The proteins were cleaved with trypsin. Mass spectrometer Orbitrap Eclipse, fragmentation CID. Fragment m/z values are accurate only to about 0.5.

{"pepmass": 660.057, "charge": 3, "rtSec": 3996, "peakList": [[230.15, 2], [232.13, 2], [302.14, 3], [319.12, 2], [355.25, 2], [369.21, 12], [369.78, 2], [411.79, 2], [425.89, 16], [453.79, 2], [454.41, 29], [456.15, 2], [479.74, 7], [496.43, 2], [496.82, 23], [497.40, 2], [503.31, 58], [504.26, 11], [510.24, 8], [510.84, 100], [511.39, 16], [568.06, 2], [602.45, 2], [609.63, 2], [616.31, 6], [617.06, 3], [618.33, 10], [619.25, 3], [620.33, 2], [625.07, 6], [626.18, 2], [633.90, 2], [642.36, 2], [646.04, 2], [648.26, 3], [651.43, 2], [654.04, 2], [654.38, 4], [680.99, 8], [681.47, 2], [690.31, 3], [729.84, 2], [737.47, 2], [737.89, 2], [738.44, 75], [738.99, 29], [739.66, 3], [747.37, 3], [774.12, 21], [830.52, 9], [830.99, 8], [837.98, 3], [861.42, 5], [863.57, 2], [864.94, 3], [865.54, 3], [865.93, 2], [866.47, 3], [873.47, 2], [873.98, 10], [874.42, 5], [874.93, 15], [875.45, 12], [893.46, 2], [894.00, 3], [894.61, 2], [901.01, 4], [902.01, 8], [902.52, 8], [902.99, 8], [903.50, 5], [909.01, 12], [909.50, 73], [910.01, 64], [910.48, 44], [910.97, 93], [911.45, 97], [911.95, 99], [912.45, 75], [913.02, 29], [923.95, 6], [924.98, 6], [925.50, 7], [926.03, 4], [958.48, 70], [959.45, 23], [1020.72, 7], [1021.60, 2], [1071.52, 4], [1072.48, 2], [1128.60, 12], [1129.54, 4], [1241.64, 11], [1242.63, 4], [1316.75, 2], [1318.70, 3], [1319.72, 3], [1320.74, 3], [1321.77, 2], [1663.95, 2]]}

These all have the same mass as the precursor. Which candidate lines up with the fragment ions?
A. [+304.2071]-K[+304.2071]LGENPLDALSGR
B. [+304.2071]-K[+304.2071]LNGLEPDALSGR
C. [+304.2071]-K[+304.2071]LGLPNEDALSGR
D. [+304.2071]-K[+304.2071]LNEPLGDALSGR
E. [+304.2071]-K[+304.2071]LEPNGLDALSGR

Option C. Matched b and y ion counts: 17 for A, 19 for B, 24 for C, 15 for D and 15 for E.

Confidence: near certain, 99%
Annotation:
y2: 232.13
y3-NH3: 302.14
y3: 319.12
b1²⁺: 369.21
b2²⁺: 425.89
b3²⁺: 454.41
y9²⁺: 479.74
y5: 503.31
y5+i: 504.26
b4²⁺: 510.84
y6: 618.33
y6+i: 619.25
b7²⁺: 680.99
b1: 737.47
b8²⁺: 738.44
y7: 747.37
b9²⁺: 774.12
b10²⁺: 830.52
y8: 861.42
b11²⁺: 873.98
b12²⁺: 902.99
y9: 958.48
y9+i: 959.45
b4: 1020.72
b4+i: 1021.60
y10: 1071.52
y10+i: 1072.48
y11: 1128.60
y11+i: 1129.54
y12: 1241.64
y12+i: 1242.63